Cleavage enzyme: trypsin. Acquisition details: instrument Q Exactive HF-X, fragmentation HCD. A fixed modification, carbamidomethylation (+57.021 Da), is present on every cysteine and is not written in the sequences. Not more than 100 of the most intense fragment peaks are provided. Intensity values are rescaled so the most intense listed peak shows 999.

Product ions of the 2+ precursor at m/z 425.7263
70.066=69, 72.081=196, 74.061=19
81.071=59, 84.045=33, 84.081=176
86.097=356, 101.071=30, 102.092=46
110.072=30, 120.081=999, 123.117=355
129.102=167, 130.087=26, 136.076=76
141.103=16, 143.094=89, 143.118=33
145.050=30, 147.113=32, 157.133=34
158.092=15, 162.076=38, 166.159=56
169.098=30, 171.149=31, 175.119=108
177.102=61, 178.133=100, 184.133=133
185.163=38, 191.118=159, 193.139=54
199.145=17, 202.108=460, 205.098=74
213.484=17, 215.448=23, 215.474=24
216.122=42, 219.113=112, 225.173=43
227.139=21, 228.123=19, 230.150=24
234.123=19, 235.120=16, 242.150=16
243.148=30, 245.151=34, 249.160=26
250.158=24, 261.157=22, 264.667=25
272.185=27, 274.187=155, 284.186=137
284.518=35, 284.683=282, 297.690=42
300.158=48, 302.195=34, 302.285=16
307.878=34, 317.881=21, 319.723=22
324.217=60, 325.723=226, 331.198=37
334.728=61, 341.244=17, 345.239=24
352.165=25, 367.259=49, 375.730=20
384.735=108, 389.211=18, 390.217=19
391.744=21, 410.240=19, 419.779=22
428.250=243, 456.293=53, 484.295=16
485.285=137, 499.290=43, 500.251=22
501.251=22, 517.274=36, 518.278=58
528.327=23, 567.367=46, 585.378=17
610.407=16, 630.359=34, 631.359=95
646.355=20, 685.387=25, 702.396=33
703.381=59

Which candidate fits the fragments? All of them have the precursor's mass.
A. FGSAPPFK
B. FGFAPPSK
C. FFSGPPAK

Answer: B

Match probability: 99%
Explained peaks: 147.11 y1; 331.20 y3; 428.25 y4; 499.29 y5; 646.36 y6; 703.38 y7; 205.10 b2; 352.17 b3; 129.10 y1-H2O; 130.09 y1-NH3; 410.24 y4-H2O; 177.10 a2; 70.07 P immonium; 84.08 K-NH3 immonium; 120.08 F immonium